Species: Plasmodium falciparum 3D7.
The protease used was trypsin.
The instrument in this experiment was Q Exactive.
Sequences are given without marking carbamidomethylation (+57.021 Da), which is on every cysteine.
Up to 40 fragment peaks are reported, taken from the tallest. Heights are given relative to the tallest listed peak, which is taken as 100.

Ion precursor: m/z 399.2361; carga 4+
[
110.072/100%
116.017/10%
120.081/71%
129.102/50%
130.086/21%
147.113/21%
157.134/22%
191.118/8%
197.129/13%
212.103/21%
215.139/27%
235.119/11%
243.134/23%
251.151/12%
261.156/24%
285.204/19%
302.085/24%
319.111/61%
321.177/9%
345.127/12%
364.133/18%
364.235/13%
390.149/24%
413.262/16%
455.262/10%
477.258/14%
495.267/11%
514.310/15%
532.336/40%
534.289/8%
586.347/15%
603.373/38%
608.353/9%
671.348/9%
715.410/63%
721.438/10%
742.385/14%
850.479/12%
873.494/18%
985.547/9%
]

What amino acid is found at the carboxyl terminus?
Lysine (K).

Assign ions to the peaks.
{"147.11": "y1 +K", "261.16": "y2 +N", "495.27": "y4 +HP", "608.35": "y5 +L", "721.44": "y6 +I", "850.48": "y7 +E", "285.20": "b2 +RK", "413.26": "b3 +Q", "873.49": "b7", "129.10": "y1-H2O", "130.09": "y1-NH3", "477.26": "y4-H2O", "715.41": "b12-H2O(2+)", "212.10": "int PN", "215.14": "int LE-CO", "235.12": "int HP", "243.13": "int LE", "251.15": "int LH", "364.24": "int ILH", "110.07": "H immonium", "120.08": "F immonium"}

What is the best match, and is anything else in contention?
RKQFALEILHPNK, 0.99

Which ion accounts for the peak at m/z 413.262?
The ion observed at m/z 413.262 is b3. It represents the first 3 residues (RKQ), charge 1+.

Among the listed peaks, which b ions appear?
b2, b3 and b7.

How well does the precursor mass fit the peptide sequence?
The error is +0.1 ppm, given a calculated m/z of 399.2361.